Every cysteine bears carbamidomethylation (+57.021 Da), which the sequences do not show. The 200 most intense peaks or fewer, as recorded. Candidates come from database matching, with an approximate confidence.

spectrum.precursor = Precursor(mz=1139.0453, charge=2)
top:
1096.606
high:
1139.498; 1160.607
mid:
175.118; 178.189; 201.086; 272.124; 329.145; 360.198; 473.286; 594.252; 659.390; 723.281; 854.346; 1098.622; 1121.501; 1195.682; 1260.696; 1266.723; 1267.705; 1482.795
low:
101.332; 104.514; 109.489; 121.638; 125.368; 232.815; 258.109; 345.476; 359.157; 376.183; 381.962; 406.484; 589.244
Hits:
1. AEAMQEASEAVPSGM(ox)LSVLGQR	90%
Mods: oxidation on M15; Monoisotopic mass: 2276.0777 Da; Precursor mass error: -0.7 ppm; Bonds covered: 7 of 21; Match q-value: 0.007; Residues whose order the peaks leave open: A1-E2, M4-V11, P12-L16, S17-V18, G20-Q21
Peak identities:
| m/z | ion |
|---|---|
| 175.118 | y1+ |
| 201.086 | b2+ |
| 272.124 | b3+ |
| 329.145 | int QEA |
| 359.157 | int ASEA |
| 360.198 | y3+ |
| 473.286 | y4+ |
| 659.390 | y6+ |
| 1096.606 | y11-CH4SO+ |
| 1160.607 | y11+ |
| 1195.682 | y12-CH4SO+ |
| 1266.723 | y13-CH4SO+ |
| 1482.795 | y15-CH4SO+ |

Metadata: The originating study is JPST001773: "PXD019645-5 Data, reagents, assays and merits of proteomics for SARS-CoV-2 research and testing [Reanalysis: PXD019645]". For digestion, trypsin was used. Data were collected on Orbitrap Fusion Lumos.